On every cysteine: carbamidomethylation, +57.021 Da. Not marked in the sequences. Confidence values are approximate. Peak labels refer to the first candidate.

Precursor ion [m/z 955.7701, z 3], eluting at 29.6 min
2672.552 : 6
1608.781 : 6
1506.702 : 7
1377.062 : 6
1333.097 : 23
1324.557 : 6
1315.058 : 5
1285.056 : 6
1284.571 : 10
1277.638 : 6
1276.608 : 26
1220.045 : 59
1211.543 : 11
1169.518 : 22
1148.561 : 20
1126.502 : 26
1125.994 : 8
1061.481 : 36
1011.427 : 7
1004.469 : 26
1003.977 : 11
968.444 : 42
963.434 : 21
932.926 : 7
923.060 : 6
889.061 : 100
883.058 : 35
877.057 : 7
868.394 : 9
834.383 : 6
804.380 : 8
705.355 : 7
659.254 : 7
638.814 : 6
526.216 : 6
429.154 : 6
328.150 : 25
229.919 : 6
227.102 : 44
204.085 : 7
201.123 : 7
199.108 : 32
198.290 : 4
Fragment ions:
889.06  y26³⁺
1220.05  y24²⁺
227.10  int. PE
968.44  y19²⁺
1061.48  y21²⁺
199.11  int. TP
1276.61  y13
328.15  int. TPE
1333.10  y26²⁺
1169.52  y23²⁺
963.43  y9
1148.56  y11
1003.98  y20²⁺
1211.54  y24-NH3²⁺
1284.57  y25²⁺
868.39  y17²⁺
804.38  y16²⁺
1125.99  y22²⁺
1506.70  y15
705.36  y7
932.93  y18²⁺
659.25  int. PETSED
201.12  b2
1324.56  y26-NH3²⁺
638.81  y13²⁺
834.38  y8
Candidate: VTPETSEDAAEQTTEGAGKEEATETAGR
Probability: 99%
Formula: C114H185N33O53 | Precursor mass error: +3.1 ppm | Bond coverage: 17 of 27 | Source protein: Putative long-chain fatty acid CoA ligase (TGGT1_243800, S7VU20) | Protein positions: 207-234 | Precursor neutral mass: 2864.288 Da

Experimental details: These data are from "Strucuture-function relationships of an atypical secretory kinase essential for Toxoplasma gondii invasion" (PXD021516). The analysed material came from Toxoplasma gondii GT1. For digestion, trypsin was used. Analysis was carried out on Q Exactive Plus.